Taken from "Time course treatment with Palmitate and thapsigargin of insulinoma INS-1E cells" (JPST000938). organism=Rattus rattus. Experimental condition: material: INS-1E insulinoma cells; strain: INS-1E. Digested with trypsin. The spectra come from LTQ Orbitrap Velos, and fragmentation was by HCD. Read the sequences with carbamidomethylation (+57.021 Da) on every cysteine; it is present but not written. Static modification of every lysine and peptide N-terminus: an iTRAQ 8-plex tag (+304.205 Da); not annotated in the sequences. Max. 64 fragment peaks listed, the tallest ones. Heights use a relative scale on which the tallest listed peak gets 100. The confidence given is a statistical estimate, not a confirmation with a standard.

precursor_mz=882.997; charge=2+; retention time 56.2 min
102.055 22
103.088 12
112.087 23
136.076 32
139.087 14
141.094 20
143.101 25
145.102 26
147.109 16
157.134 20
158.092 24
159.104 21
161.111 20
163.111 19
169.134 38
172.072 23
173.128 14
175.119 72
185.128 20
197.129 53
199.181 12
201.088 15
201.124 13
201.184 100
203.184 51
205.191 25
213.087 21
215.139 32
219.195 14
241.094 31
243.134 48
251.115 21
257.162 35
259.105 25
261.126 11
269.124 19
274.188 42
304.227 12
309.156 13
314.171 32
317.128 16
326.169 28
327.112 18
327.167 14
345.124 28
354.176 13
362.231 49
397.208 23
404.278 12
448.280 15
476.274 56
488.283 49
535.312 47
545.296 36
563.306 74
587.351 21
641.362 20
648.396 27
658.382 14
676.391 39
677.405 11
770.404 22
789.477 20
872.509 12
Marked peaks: y2 +RV (274.188) | y5 +ALE (587.351) | y9++ (545.296) | b1 +G (362.231) | b2 +N (476.274) | b3 +S (563.306) | b4 +I (676.391) | b5 +I (789.477) | y2-NH3 (257.162) | b4-H2O (658.382) | b6-CH4SO (872.509) | a2 (448.280) | a3 (535.312) | a4 (648.396) | LEA internal (314.171) | imm. E (102.055) | imm. R-NH3 (112.087) | b4 M+1 (677.405)
ID: GNSIIM(ox)LEALERV
Match confidence: confident
Modifications: oxidation on M6
Formula: C69[13C]7H133N20[15N]O24S
Calculated mass: 1763.9758 Da
Intensity explained: 33%
Bonds covered: 7 of 12
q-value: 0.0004
Order not shown by the fragments: M6-E8, A9-E11, R12-V13